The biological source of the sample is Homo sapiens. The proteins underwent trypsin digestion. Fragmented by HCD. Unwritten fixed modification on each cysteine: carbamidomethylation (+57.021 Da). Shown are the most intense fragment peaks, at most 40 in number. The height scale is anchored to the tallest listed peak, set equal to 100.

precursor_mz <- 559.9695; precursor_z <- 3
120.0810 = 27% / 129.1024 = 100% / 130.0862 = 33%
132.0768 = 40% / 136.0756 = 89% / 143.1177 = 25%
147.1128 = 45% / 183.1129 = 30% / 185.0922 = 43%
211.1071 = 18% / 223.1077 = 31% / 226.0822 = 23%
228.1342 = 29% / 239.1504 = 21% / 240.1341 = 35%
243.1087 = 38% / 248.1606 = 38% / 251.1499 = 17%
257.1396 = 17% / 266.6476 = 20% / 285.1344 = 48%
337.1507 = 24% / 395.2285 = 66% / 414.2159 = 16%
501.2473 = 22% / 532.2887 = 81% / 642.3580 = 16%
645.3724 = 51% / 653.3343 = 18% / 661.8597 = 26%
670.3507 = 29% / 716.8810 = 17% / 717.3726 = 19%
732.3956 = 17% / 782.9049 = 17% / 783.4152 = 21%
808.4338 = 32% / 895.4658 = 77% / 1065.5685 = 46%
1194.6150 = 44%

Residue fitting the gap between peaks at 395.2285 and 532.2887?
Delta = 137.0602; match: histidine (H) (residue mass 137.0589).

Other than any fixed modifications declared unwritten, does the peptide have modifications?
No.

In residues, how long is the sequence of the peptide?
It contains 14 residues.

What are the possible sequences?
INQKEGISYLHFTK
How sure: firm
Alternative assignments: -

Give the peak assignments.
147.1128 y1
248.1606 y2
395.2285 y3
532.2887 y4
266.6476 y4++
645.3724 y5
808.4338 y6
895.4658 y7
1065.5685 y9
1194.6150 y10
661.8597 y11++
782.9049 y13++
228.1342 b2
670.3507 b6
129.1024 y1-H2O
130.0862 y1-NH3
716.8810 y12-H2O++
717.3726 y12-NH3++
211.1071 b2-NH3
642.3580 a6
243.1087 internal-NQ
251.1499 internal-LH
257.1396 internal-HF-CO
285.1344 internal-HF
414.2159 internal-YLH
501.2473 internal-SYLH
120.0810 imm(F)
136.0756 imm(Y)

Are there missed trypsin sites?
The peptide has 1, after K4.

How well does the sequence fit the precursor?
Expected m/z 559.9701; deviation -1.2 ppm.